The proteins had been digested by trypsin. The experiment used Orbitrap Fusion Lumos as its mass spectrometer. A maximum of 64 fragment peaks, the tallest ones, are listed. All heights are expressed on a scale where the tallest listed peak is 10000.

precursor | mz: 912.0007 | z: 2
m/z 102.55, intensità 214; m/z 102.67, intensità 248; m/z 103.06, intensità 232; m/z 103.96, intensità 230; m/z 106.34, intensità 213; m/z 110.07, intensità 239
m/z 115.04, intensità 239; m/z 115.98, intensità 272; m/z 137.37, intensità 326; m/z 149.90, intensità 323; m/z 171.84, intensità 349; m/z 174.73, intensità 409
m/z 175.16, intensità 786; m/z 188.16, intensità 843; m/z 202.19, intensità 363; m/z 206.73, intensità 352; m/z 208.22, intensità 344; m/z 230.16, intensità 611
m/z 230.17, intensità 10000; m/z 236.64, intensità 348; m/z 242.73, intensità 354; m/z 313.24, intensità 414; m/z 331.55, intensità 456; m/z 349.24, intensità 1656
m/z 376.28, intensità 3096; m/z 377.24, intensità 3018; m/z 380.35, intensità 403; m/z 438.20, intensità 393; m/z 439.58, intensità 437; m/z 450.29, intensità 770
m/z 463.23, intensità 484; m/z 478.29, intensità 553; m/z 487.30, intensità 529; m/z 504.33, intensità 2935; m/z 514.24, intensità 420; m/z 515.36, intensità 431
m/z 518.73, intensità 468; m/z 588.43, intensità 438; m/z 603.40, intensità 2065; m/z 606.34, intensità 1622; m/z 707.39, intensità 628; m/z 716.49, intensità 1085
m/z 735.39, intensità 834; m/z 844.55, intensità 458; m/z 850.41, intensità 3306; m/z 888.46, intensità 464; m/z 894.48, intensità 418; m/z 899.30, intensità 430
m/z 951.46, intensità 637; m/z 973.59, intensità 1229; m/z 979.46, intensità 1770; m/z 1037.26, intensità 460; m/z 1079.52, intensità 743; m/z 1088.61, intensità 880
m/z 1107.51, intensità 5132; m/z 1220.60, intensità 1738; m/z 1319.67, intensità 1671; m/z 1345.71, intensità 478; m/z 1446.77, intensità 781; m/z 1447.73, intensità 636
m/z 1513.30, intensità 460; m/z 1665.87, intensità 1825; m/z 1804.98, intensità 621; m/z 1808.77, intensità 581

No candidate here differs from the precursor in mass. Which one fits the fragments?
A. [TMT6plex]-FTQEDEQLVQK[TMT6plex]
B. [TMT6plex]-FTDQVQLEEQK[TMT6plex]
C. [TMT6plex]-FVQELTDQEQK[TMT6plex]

Candidate A, [TMT6plex]-FTQEDEQLVQK[TMT6plex]. For the b and y ions, the match counts are 19 for A, 8 for B and 6 for C.

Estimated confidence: 99%
Identified fragments:
376.28 → y1
504.33 → y2
603.40 → y3
716.49 → y4
844.55 → y5
973.59 → y6
1088.61 → y7
1345.71 → y9
1446.77 → y10
377.24 → b1
478.29 → b2
606.34 → b3
735.39 → b4
850.41 → b5
979.46 → b6
1107.51 → b7
1220.60 → b8
1319.67 → b9
1447.73 → b10
349.24 → a1
450.29 → a2
707.39 → a4
951.46 → a6
1079.52 → a7
230.17 → tag ion